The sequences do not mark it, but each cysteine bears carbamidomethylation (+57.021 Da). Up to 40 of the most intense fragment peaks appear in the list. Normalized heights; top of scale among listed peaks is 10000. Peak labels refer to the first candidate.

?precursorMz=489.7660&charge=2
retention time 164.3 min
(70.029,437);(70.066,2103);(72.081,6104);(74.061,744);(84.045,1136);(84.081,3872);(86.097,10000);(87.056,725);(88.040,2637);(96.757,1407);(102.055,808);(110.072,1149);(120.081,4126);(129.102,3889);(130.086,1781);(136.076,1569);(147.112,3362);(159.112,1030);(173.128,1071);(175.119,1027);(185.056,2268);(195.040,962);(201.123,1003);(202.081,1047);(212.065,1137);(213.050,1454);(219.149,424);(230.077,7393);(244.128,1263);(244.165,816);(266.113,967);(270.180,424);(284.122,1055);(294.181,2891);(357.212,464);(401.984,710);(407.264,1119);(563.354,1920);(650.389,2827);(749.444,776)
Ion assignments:
* 147.112 = y1 +K
* 294.181 = y2 +F
* 407.264 = y3 +L
* 563.354 = y5 +GV
* 650.389 = y6 +S
* 230.077 = b2 +DN
* 129.102 = y1-H2O
* 130.086 = y1-NH3
* 212.065 = b2-H2O
* 213.050 = b2-NH3
* 88.040 = a1
* 202.081 = a2
* 244.128 = internal VSG
* 270.180 = internal GVL
* 357.212 = internal SGVL
* 72.081 = imm. V
* 84.081 = imm. K-NH3
* 86.097 = imm. L/I
* 87.056 = imm. N
* 120.081 = imm. F
Possible peptides:
#1 DNVSGVLFK, 0.99
Formula: C44H71N11O14; Mass error: -0.8 ppm; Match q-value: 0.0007

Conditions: The sample material stems from Trichoplax sp. H2. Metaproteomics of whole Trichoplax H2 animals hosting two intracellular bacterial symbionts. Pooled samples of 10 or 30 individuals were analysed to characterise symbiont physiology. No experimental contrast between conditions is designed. Recorded for this sample: material: whole animals. Digestion: trypsin. For these measurements the instrument was Q Exactive and fragmentation was done by HCD.